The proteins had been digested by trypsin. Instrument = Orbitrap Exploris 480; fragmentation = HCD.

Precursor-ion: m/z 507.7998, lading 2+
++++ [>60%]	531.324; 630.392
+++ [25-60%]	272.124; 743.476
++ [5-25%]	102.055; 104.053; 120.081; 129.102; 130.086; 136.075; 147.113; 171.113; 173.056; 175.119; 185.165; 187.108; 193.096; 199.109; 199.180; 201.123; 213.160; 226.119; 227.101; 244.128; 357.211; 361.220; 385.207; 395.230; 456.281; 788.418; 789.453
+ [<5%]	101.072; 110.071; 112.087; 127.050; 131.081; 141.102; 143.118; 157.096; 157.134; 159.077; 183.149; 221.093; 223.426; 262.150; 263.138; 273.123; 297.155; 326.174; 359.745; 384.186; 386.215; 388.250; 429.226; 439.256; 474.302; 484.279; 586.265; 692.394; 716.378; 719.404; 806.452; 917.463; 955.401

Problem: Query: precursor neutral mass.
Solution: The value is 1013.585 Da, the product of (m/z − 1.00728) and 2.

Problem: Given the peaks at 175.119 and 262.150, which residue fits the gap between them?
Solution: The spacing comes out at 87.031. That corresponds to serine (S), residue mass 87.032.

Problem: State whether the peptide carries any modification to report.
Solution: No, none.

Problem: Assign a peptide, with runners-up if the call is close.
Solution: DGVLVGIVSR
Estimated confidence: 0.99

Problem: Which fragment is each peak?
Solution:
mz,ion
112.087,immonium R-NH3
129.102,internal-GV-CO
143.118,internal-GI-CO
157.096,internal-GV
171.113,internal-GI
173.056,b2
175.119,y1
185.165,internal-VL-CO
187.108,internal-VS
213.160,internal-VL
244.128,a3
262.150,y2
272.124,b3
357.211,a4
361.220,y3
385.207,b4
456.281,a5
474.302,y4
484.279,b5
531.324,y5
630.392,y6
743.476,y7

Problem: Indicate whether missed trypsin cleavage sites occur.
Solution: No missed sites.